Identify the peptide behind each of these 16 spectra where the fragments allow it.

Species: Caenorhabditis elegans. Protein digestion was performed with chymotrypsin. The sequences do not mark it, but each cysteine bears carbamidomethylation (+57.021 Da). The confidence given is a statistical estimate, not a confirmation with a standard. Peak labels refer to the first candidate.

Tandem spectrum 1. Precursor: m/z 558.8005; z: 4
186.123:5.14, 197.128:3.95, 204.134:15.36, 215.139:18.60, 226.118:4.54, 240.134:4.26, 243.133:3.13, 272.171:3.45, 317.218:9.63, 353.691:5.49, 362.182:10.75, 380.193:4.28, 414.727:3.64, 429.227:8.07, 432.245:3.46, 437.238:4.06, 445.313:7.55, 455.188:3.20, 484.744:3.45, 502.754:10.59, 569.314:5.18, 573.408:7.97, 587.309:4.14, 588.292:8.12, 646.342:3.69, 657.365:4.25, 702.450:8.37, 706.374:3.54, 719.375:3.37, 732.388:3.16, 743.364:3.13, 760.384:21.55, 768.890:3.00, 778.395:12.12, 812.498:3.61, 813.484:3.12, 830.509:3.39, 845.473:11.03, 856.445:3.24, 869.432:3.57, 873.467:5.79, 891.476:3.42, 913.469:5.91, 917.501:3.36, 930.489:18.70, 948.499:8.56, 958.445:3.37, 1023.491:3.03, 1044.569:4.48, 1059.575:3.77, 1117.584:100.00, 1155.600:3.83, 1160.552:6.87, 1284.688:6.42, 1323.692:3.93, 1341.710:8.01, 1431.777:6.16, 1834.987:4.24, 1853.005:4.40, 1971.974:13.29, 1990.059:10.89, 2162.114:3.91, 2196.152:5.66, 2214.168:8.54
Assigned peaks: 204.134 y2 +GK | 317.218 y3 +I | 445.313 y4 +K | 573.408 y5 +K | 702.450 y6 +E | 830.509 y7 +Q | 1059.575 y9 +ND | 1284.688 y11 +PQ | 1341.710 y12 +G | 1853.005 y16 | 1990.059 y17 +H | 243.133 b2 +EL | 380.193 b3 +H | 778.395 b6 +QRN | 891.476 b7 +I | 948.499 b8 +G | 587.309 b10^2 +PQ | 186.123 y2-H2O | 812.498 y7-H2O | 813.484 y7-NH3 | 1323.692 y12-H2O | 1834.987 y16-H2O | 362.182 b3-H2O | 646.342 b5-H2O | 760.384 b6-H2O | 873.467 b7-H2O | 437.238 b7-H2O^2 | 930.489 b8-H2O | 1155.600 b10-H2O | 215.139 a2 | 226.118 internal-PQ | 455.188 internal-PQND
Peptide call: ELHQRNIGPQNDQEKKIGK (99%)

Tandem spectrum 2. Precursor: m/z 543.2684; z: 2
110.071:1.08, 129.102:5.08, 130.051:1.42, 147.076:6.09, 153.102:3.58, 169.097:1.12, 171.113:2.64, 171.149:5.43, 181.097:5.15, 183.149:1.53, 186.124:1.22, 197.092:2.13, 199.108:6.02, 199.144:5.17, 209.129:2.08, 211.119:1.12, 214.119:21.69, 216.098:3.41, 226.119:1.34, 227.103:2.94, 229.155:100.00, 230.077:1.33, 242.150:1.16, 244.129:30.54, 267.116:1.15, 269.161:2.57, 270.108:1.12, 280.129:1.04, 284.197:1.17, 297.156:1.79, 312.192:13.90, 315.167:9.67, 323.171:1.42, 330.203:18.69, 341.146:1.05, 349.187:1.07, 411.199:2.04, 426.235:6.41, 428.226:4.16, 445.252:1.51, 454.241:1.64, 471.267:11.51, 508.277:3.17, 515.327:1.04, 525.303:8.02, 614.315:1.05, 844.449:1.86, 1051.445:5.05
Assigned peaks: 147.076 y1 +Q | 244.129 y2 +P | 199.144 b2 +VV | 614.315 b7 | 130.051 y1-NH3 | 226.119 y2-H2O | 227.103 y2-NH3 | 171.149 a2
Peptide call: VVAATDGPMPQ (90%)

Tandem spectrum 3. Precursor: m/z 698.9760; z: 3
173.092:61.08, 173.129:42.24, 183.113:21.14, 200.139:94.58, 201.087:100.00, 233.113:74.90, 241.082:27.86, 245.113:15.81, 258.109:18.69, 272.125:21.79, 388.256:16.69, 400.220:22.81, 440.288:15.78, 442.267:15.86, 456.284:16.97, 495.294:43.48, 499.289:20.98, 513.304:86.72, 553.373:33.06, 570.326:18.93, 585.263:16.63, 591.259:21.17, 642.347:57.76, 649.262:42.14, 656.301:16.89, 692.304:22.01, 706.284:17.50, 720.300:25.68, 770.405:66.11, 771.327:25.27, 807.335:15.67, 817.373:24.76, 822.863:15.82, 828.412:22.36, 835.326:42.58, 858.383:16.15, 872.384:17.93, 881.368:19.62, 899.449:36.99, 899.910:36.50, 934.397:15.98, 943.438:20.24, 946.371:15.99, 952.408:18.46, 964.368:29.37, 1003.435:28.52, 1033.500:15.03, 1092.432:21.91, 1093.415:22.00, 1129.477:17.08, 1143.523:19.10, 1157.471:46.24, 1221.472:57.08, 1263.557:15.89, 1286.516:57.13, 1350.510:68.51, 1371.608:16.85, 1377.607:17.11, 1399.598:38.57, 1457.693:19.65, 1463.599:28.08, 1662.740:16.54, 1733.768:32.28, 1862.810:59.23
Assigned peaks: 233.113 y2 +VD | 881.368 y7 | 952.408 y8 +A | 201.087 b2 +AE | 272.125 b3 +A | 400.220 b4 +K | 513.304 b5 +I | 642.347 b6 +E | 770.405 b8 +GA | 899.449 b9 +E | 1143.523 b11 +ED | 1457.693 b14 +ASR | 1733.768 b16 +M(+15.99)E | 1862.810 b17 +E | 817.373 y7-CH4SO | 934.397 y8-H2O | 1003.435 y18-H2O^2 | 495.294 b5-H2O | 858.383 b16-H2O^2 | 173.092 a2 | 258.109 internal-EGA | 442.267 internal-EAKI
Peptide call: AEAKIEGAEEDASRM(+15.99)EEVD (99%)

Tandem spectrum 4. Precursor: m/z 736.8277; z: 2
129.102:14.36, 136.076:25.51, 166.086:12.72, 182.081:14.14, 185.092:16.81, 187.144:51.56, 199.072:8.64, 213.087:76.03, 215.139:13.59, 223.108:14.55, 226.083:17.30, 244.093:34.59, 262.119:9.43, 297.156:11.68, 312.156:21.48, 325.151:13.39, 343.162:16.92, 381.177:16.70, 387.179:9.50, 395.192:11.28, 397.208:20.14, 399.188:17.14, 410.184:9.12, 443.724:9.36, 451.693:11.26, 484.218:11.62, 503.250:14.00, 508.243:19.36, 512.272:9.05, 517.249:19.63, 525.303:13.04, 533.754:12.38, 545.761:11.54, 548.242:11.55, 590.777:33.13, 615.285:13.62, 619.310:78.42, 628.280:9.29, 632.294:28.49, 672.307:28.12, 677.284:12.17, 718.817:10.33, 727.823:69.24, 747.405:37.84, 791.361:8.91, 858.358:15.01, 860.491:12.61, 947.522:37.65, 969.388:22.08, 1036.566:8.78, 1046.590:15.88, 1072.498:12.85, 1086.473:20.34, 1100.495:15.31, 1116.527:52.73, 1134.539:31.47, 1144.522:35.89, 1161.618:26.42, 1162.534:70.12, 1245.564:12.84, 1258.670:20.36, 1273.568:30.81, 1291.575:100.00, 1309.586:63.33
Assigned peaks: 166.086 y1 +F | 223.108 y2 +G | 1100.495 y12 | 244.093 b2 +DQ | 615.285 b5 +QDK | 672.307 b6 +G | 410.184 b7^2 +F | 1162.534 b12 | 226.083 b2-H2O | 858.358 b8-H2O | 1144.522 b12-H2O | 727.823 p-NH3^2 | 262.119 internal-GFG
Peptide call: DQQDKGFGGAASSGF picked at isotope +1 (99%)

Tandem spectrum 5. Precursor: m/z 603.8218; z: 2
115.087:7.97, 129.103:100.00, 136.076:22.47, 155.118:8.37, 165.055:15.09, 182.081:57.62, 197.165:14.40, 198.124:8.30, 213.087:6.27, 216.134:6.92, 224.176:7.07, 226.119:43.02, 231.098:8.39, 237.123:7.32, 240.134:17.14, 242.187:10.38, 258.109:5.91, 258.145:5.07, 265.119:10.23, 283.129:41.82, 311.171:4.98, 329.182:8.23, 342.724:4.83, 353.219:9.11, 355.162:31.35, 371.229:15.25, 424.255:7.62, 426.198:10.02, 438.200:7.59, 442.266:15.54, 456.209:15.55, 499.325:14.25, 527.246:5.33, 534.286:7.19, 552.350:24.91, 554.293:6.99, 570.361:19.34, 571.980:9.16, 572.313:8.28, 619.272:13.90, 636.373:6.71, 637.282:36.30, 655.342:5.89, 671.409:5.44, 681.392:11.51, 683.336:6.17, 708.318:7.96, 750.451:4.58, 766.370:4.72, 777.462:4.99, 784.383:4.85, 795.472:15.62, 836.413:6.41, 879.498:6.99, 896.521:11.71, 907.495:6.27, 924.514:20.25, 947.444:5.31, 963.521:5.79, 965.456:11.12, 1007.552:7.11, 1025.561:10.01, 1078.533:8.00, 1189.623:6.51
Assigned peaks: 182.081 y1 +Y | 283.129 y2 +T | 637.282 y5 +PQE | 708.318 y6 +A | 836.413 y7 +K | 965.456 y8 +E | 1078.533 y9 +L | 242.187 b2 +KL | 371.229 b3 +E | 499.325 b4 +K | 570.361 b5 +A | 795.472 b7 +PQ | 924.514 b8 +E | 1025.561 b9 +T | 265.119 y2-H2O | 619.272 y5-H2O | 947.444 y8-H2O | 224.176 b2-H2O | 353.219 b3-H2O | 552.350 b5-H2O | 777.462 b7-H2O | 907.495 b8-NH3 | 1007.552 b9-H2O | 896.521 a8 | 198.124 internal-PQ-CO | 213.087 internal-ET-H2O | 226.119 internal-PQ | 231.098 internal-ET | 240.134 internal-EK-H2O | 258.109 internal-QE | 258.145 internal-EK | 311.171 internal-EKA-H2O | 329.182 internal-EKA | 355.162 internal-PQE | 426.198 internal-APQE | 442.266 internal-LEKA | 456.209 internal-PQET | 136.076 imm. Y
Peptide call: KLEKAPQETY (99%)

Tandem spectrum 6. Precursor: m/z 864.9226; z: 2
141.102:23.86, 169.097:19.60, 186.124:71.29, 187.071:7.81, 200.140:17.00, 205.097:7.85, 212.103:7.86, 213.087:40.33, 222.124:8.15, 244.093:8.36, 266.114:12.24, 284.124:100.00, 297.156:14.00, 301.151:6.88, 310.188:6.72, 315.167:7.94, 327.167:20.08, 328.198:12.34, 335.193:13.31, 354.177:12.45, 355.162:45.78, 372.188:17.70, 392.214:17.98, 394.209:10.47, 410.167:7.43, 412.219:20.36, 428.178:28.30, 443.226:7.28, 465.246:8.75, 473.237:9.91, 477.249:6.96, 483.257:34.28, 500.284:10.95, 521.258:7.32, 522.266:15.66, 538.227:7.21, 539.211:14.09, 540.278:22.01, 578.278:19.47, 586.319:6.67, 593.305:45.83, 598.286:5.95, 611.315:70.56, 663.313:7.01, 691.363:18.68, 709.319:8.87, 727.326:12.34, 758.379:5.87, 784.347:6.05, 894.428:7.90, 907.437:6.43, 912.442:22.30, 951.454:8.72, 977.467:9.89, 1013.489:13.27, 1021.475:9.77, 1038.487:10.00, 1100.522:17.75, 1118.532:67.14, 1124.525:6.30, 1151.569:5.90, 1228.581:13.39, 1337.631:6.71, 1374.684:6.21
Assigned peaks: 335.193 y3 +KTS | 392.214 y4 +G | 521.258 y5 +E | 578.278 y6 +G | 691.363 y7 +L | 907.437 y9 +TD | 1021.475 y10 +N | 1118.532 y11 +P | 1374.684 y13 +KQ | 169.097 b2 +AP | 284.124 b3 +D | 355.162 b4 +A | 483.257 b5 +K | 611.315 b6 +Q | 1038.487 b10 | 1151.569 b11 +L | 1337.631 b13 +GE | 1100.522 y11-H2O | 1228.581 y12-H2O | 266.114 b3-H2O | 465.246 b5-H2O | 593.305 b6-H2O | 141.102 a2 | 327.167 a4 | 186.124 internal-GK | 187.071 internal-DA | 200.140 internal-AK | 212.103 internal-PN | 213.087 internal-PD | 244.093 internal-GEG | 315.167 internal-DAK | 328.198 internal-AKQ | 372.188 internal-GEGK | 412.219 internal-PDAK | 428.178 internal-PNTD | 443.226 internal-DAKQ | 540.278 internal-PDAKQ | 598.286 internal-PNTDLG
Peptide call: APDAKQPNTDLGEGKTS (99%)

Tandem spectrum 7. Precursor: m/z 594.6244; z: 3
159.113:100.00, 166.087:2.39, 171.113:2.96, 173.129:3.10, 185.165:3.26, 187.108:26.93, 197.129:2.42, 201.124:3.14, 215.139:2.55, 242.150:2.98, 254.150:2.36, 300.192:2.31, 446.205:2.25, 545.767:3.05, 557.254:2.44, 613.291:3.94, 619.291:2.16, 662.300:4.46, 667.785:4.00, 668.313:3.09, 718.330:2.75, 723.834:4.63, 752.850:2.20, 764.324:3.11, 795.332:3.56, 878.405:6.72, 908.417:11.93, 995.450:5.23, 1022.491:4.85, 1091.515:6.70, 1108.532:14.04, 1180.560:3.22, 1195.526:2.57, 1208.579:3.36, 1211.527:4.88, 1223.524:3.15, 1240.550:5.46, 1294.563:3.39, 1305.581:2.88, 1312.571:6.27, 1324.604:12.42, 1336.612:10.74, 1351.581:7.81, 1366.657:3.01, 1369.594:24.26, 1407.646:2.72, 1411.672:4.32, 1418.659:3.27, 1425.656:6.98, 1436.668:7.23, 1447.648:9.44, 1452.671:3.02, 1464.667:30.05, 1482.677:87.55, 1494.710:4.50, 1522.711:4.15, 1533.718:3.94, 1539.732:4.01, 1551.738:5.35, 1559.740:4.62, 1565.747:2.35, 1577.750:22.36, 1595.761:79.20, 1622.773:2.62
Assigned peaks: no assignments
Peptide call: unidentified

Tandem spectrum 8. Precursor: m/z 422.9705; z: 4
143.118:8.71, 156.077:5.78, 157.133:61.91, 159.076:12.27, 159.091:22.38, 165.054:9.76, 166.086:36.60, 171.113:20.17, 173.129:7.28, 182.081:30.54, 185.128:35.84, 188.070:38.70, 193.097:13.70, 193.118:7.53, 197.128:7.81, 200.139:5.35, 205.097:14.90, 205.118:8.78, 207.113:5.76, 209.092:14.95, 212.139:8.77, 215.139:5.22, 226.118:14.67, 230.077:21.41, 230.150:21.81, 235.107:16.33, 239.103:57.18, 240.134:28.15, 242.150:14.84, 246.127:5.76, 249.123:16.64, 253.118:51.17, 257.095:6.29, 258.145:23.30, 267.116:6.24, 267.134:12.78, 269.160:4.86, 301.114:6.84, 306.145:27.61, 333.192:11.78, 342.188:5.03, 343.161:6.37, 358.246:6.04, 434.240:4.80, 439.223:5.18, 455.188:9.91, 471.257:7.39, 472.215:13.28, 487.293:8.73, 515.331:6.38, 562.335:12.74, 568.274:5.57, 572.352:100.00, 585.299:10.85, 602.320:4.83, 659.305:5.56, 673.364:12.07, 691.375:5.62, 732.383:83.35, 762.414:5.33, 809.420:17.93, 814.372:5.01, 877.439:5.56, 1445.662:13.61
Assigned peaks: 205.097 y1 +W | 333.192 y2 +K | 434.240 y3 +T | 562.335 y4 +K | 691.375 y5 +E | 762.414 y6 +A | 877.439 y7 +D | 439.223 y7^2 | 471.257 b4 | 585.299 b5 +N | 673.364 y5-H2O | 568.274 b5-NH3 | 200.139 a2 | 159.091 imm. W
Peptide call: INKDNINDAEKTKW (90%)

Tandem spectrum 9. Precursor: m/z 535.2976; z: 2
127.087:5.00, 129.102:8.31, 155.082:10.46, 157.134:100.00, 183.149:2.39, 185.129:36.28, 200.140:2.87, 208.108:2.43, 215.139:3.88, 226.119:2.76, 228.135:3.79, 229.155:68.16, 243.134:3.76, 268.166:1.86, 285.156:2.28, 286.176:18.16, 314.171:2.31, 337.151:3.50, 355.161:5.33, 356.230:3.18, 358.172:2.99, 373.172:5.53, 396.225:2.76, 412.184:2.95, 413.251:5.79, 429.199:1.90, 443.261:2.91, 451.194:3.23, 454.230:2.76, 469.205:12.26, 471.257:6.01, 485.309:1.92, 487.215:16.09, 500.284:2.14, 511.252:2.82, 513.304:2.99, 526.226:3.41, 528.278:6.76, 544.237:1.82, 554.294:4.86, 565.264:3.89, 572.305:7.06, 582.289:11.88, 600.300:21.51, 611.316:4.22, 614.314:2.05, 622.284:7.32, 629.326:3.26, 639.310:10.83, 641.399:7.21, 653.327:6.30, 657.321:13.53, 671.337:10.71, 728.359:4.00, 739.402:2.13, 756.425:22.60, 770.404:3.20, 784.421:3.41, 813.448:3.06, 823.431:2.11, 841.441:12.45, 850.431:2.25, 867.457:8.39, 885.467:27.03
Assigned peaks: 229.155 y2 +PL | 286.176 y3 +G | 513.304 y5 +NI | 641.399 y6 +K | 756.425 y7 +D | 885.467 y8 +E | 185.129 b2 +AL | 314.171 b3 +E | 429.199 b4 +D | 671.337 b6 +KN | 784.421 b7 +I | 841.441 b8 +G | 268.166 y3-H2O | 739.402 y7-NH3 | 867.457 y8-H2O | 653.327 b6-H2O | 823.431 b8-H2O | 157.134 a2 | 813.448 a8 | 127.087 internal-GP-CO | 155.082 internal-GP | 200.140 internal-NI-CO | 215.139 internal-LE-CO | 228.135 internal-NI | 243.134 internal-LE | 285.156 internal-NIG | 355.161 internal-EDK-H2O | 356.230 internal-KNI | 358.172 internal-DKN | 373.172 internal-EDK | 413.251 internal-KNIG | 471.257 internal-DKNI | 487.215 internal-EDKN
Peptide call: ALEDKNIGPL (99%)

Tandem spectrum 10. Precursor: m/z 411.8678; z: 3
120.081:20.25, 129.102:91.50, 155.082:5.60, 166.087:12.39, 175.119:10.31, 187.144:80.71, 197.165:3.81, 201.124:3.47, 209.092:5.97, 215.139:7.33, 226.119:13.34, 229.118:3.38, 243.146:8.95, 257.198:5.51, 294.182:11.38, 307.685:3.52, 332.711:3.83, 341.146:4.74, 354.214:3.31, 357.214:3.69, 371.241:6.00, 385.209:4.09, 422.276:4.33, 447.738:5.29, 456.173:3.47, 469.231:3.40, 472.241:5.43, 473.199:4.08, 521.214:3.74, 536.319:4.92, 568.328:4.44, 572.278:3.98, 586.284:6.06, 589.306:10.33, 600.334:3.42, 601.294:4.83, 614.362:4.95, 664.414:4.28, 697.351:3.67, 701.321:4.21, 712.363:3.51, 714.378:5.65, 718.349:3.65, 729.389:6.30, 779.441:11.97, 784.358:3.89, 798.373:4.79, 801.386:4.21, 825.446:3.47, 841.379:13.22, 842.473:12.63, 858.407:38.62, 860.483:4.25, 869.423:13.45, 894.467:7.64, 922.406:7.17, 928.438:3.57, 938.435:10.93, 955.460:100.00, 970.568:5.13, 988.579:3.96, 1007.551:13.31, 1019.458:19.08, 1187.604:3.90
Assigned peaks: 175.119 y1 +R | 589.306 y4 +ERE | 718.349 y5 +E | 922.406 y7 +GM(+15.99) | 1019.458 y8 +P | 215.139 b2 +TL | 572.278 y4-NH3 | 701.321 y5-NH3 | 801.386 y6-CH4SO | 858.407 y7-CH4SO | 955.460 y8-CH4SO | 294.182 b3-H2O | 187.144 a2
Peptide call: TLPGM(+15.99)EERER (90%)

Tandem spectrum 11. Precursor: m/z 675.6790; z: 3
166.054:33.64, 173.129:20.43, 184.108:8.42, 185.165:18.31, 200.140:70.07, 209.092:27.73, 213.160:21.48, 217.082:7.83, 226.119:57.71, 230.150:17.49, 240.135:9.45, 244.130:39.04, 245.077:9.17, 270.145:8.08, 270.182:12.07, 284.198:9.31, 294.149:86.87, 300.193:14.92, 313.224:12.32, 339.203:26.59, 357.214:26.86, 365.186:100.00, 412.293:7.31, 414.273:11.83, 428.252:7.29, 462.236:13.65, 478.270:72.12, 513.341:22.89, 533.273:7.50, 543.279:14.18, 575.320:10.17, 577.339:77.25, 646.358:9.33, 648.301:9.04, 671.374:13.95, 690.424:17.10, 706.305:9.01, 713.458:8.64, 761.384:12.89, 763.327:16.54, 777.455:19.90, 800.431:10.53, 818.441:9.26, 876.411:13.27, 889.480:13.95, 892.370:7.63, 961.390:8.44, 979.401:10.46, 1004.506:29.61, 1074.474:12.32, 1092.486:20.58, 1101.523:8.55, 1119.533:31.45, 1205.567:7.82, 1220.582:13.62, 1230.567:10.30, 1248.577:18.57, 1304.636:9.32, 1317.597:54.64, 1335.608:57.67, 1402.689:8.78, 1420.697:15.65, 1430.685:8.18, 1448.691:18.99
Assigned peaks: 166.054 y1 +M(+15.99) | 294.149 y2 +K | 365.186 y3 +A | 478.270 y4 +I | 577.339 y5 +V | 690.424 y6 +I | 777.455 y7 +S | 244.130 b2 +DK | 357.214 b3 +L | 543.279 b5 +GE | 671.374 b6 +K | 818.441 b7 +F | 889.480 b8 +A | 1004.506 b9 +D | 1119.533 b10 +D | 1248.577 b11 +E | 1335.608 b12 +S | 1448.691 b13 +I | 230.150 y2-CH4SO | 414.273 y4-CH4SO | 513.341 y5-CH4SO | 713.458 y7-CH4SO | 226.119 b2-H2O | 339.203 b3-H2O | 800.431 b7-H2O | 1101.523 b10-H2O | 1230.567 b11-H2O | 1317.597 b12-H2O | 1430.685 b13-H2O | 1220.582 a11 | 1420.697 a13 | 185.165 internal-IV-CO | 200.140 internal-AK | 213.160 internal-IV | 217.082 internal-ES | 245.077 internal-DE | 284.198 internal-VIA | 300.193 internal-SIV | 313.224 internal-IAK | 412.293 internal-VIAK | 428.252 internal-KLGE | 462.236 internal-GEKF
Peptide call: DKLGEKFADDESIVIAKM(+15.99) (99%)

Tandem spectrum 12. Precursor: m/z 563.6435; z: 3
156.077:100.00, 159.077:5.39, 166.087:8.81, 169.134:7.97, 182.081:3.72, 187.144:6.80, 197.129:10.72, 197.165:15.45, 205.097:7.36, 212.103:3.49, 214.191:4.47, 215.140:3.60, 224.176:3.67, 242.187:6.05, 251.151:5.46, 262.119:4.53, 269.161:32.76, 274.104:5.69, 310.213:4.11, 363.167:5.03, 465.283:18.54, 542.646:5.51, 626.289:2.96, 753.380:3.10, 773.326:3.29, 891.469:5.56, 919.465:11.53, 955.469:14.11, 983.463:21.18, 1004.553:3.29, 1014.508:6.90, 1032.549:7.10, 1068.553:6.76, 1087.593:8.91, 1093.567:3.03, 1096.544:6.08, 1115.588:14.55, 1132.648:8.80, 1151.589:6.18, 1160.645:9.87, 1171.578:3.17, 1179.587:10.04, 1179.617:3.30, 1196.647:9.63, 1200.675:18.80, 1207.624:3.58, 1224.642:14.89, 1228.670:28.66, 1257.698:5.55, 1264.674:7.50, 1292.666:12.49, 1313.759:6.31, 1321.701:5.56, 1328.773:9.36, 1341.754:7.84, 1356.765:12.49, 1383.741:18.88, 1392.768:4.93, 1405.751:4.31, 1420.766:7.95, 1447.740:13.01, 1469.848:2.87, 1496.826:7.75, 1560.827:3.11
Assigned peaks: 156.077 y1 +H | 269.161 y2 +I | 465.283 y4 +PV | 1447.740 y13 | 1560.827 y14 +I | 242.187 b2 +KI | 1014.508 b9 | 1224.642 b11 +PI | 1321.701 b12 +P | 1420.766 b13 +V | 251.151 y2-H2O | 1383.741 y13-CH4SO | 1496.826 y14-CH4SO | 224.176 b2-H2O | 1160.645 b11-CH4SO | 1207.624 b11-NH3 | 1257.698 b12-CH4SO | 1356.765 b13-CH4SO | 1469.848 b14-CH4SO | 214.191 a2 | 1196.647 a11 | 1392.768 a13 | 212.103 internal-GGP | 310.213 internal-IPV
Peptide call: KIGGPEERM(+15.99)PIPVIH (99%)

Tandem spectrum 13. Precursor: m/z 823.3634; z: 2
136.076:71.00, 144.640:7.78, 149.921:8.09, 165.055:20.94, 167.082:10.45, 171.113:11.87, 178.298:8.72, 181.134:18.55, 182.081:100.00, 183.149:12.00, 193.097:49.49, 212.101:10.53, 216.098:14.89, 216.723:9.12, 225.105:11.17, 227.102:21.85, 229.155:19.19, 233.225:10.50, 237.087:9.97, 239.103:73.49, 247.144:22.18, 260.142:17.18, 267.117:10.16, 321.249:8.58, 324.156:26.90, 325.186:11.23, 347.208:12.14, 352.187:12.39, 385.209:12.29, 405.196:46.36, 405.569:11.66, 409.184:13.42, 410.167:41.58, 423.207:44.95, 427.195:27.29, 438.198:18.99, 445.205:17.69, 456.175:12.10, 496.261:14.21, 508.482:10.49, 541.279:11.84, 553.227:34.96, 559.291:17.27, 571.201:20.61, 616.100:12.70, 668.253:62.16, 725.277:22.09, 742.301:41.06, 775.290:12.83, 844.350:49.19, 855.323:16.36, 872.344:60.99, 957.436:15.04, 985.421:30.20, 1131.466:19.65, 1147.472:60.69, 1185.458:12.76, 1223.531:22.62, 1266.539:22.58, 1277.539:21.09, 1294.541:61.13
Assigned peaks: 182.081 y1 +Y | 239.103 y2 +G | 352.187 y3 +I | 1223.531 y11 | 260.142 b2 +KM | 423.207 b3 +Y | 1147.472 b10 | 1294.541 b11 +F | 405.196 b3-H2O | 1266.539 a11 | 324.156 internal-PPE | 438.198 internal-PPEN | 456.175 internal-PEND | 553.227 internal-PPEND | 571.201 internal-PENDD | 668.253 internal-PPENDD | 136.076 imm. Y
Peptide call: KMYPPENDDGFIGY (90%)

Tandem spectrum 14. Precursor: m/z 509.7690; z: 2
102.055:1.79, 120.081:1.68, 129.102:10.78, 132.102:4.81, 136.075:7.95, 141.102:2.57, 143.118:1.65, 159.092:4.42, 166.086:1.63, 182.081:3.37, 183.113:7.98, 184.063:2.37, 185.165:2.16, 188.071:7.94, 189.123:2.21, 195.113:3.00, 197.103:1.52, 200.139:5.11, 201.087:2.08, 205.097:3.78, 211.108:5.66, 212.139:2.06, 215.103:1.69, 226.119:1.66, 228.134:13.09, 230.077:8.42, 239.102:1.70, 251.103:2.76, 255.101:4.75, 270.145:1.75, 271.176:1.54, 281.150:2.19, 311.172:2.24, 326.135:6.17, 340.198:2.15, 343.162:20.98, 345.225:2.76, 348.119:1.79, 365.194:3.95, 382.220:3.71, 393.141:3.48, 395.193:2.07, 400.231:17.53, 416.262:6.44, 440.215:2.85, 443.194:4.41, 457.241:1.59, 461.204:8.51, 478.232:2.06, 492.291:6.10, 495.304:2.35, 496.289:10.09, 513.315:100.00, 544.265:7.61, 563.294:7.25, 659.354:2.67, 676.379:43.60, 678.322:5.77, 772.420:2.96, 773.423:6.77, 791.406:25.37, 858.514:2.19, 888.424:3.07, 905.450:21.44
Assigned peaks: 132.102 y1 +L | 345.225 y3 +GR | 416.262 y4 +A | 513.315 y5 +P | 676.379 y6 +Y | 791.406 y7 +D | 905.450 y8 +N | 228.134 b2 +IN | 343.162 b3 +D | 271.176 y2-NH3 | 496.289 y5-NH3 | 659.354 y6-NH3 | 888.424 y8-NH3 | 211.108 b2-NH3 | 326.135 b3-NH3 | 200.139 a2 | 226.119 internal-PAG | 230.077 internal-ND | 382.220 internal-PAGR | 393.141 internal-NDY | 136.075 imm. Y
Peptide call: INDYPAGRL (99%)

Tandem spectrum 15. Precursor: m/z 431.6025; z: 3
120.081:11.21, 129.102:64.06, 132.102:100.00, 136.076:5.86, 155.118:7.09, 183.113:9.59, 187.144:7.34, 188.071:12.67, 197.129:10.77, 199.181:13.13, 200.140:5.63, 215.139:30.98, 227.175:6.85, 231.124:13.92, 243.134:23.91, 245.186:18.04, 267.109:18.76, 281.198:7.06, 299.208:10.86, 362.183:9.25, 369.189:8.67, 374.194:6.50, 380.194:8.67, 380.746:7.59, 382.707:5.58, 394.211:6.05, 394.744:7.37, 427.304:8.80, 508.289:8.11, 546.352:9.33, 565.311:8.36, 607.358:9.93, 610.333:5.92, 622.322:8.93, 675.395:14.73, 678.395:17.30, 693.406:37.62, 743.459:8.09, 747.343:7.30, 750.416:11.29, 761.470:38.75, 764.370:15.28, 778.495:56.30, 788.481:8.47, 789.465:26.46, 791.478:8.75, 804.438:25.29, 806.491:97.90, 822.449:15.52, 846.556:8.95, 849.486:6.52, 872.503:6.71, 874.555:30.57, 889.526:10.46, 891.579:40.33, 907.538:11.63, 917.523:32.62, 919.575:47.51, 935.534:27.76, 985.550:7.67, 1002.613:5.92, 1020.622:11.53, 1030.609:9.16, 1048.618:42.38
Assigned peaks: 132.102 y1 +L | 245.186 y2 +L | 200.140 b2 +KA | 299.208 b3 +V | 427.304 b4 +K | 693.406 b6 +HE | 806.491 b7 +L | 919.575 b8 +I | 1048.618 b9 +E | 227.175 y2-H2O | 183.113 b2-NH3 | 281.198 b3-H2O | 546.352 b5-H2O | 675.395 b6-H2O | 788.481 b7-H2O | 789.465 b7-NH3 | 394.744 b7-H2O^2 | 1030.609 b9-H2O | 778.495 a7 | 891.579 a8 | 1020.622 a9 | 362.183 internal-HEL-H2O | 380.194 internal-HEL | 508.289 internal-KHEL
Peptide call: KAVKHELIELL (99%)

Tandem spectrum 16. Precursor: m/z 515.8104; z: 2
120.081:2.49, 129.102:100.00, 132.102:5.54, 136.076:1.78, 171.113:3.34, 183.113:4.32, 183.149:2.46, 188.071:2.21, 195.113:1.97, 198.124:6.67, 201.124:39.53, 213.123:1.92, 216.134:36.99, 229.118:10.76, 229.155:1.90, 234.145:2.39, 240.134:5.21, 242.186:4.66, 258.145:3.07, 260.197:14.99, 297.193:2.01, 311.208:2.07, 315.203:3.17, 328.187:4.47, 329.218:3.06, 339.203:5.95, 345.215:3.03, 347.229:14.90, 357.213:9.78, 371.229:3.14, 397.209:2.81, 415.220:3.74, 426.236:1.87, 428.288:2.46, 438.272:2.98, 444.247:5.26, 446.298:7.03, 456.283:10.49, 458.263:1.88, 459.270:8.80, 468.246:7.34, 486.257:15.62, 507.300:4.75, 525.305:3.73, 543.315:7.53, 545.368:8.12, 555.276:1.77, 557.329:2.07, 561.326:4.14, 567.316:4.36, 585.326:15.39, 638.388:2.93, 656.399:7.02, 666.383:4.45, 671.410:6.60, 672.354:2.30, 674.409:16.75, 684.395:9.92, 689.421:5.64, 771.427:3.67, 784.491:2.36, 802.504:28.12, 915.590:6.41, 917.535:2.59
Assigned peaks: 132.102 y1 +L | 260.197 y2 +K | 347.229 y3 +S | 446.298 y4 +V | 545.368 y5 +V | 674.409 y6 +E | 802.504 y7 +K | 915.590 y8 +L | 229.118 b2 +DL | 357.213 b3 +K | 486.257 b4 +E | 585.326 b5 +V | 684.395 b6 +V | 771.427 b7 +S | 242.186 y2-H2O | 428.288 y4-H2O | 656.399 y6-H2O | 784.491 y7-H2O | 339.203 b3-H2O | 468.246 b4-H2O | 567.316 b5-H2O | 666.383 b6-H2O | 201.124 a2 | 329.218 a3 | 458.263 a4 | 557.329 a5 | 507.300 p-NH3^2 | 198.124 internal-SK-H2O | 216.134 internal-SK | 240.134 internal-KE-H2O | 258.145 internal-KE | 297.193 internal-VSK-H2O | 315.203 internal-VSK | 328.187 internal-EVV | 371.229 internal-LKE | 415.220 internal-EVVS | 456.283 internal-KEVV
Peptide call: DLKEVVSKL (99%)